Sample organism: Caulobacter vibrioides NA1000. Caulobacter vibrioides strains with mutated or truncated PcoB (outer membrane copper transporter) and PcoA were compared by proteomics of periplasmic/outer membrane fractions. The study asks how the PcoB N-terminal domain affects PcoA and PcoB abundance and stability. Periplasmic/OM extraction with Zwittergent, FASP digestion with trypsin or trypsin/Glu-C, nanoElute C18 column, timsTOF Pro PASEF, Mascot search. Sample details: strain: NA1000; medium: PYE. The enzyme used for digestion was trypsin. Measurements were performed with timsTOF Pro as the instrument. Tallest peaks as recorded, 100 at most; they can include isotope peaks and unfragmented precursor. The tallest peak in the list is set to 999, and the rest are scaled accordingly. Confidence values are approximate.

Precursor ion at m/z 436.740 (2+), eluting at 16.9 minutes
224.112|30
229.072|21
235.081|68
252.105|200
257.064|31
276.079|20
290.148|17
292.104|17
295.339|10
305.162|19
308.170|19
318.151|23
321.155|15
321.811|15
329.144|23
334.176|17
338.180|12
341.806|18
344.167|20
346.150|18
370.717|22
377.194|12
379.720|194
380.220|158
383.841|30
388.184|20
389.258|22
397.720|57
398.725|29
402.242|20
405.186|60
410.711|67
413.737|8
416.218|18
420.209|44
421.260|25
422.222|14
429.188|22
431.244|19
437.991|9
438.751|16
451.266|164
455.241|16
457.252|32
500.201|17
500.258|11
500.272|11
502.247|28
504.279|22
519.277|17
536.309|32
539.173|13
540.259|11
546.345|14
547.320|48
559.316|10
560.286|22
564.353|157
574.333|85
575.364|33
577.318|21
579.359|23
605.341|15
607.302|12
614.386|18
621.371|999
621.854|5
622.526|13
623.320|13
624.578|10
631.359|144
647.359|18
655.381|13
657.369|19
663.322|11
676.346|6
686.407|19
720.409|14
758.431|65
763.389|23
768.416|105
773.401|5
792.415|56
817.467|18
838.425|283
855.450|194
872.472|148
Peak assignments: a2 (224.112) | b2-NH3 (235.081) | b2 (252.105) | b3-NH3 (292.104) | internal HGL (308.170) | y2-NH3 (321.155) | y2 (338.180) | y6²⁺ (379.720) | y6²⁺ isotope (380.220) | b4-NH3 (405.186) | b4 (422.222) | y3 (451.266) | y4-NH3 (547.320) | y4 (564.353) | y5 (621.371) | y6 (758.431) | p (872.472)
Peptide call: NHGLLYR
Confidence: 99%
Calculated monoisotopic mass: 871.4664 Da
Intensity explained: 53%
Bond coverage: 5 of 6
Stretches of unproven order: Y6-R7